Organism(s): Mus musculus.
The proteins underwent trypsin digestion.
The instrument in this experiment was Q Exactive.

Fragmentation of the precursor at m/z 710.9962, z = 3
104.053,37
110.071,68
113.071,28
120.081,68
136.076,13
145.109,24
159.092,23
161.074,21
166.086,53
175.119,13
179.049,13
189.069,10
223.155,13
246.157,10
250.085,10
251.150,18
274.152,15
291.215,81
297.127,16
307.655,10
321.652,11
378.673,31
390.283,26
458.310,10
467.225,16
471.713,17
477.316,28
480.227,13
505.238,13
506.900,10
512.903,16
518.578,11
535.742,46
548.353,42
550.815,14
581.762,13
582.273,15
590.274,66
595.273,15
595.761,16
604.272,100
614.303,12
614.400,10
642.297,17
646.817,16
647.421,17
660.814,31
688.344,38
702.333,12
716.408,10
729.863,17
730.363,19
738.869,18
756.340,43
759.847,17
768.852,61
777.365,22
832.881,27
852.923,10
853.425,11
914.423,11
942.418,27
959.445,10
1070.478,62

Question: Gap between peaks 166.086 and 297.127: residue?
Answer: A residue mass of 131.040, that of methionine (M), matches the observed gap of 131.041.

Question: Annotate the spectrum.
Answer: 166.086: y1 +F, 297.127: y2 +M, 274.152: b1 +(itraq4)-E, 505.238: b4 +GSS, 642.297: b5 +H, 321.652: b5^2+, 756.340: b6 +N, 378.673: b6^2+, 942.418: b7 +W, 471.713: b7^2+, 1070.478: b8 +Q, 535.742: b8^2+, 604.272: b9^2+ +H, 660.814: b10^2+ +I, 768.852: b12^2+ +TD, 832.881: b13^2+ +Q, 595.761: b9-NH3^2+, 702.333: b11-H2O^2+, 759.847: b12-H2O^2+, 246.157: a1, 614.303: a5, 914.423: a7, 161.074: int GM-CO, 189.069: int GM, 223.155: int HI-CO, 251.150: int HI, 467.225: int HITD, 104.053: imm(M), 110.071: imm(H), 120.081: imm(F), 159.092: imm(W), 145.109: whole tag

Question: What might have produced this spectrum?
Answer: (itraq4)-EGSSHNWQHITDQIGMF
Certainty: near certain, 99%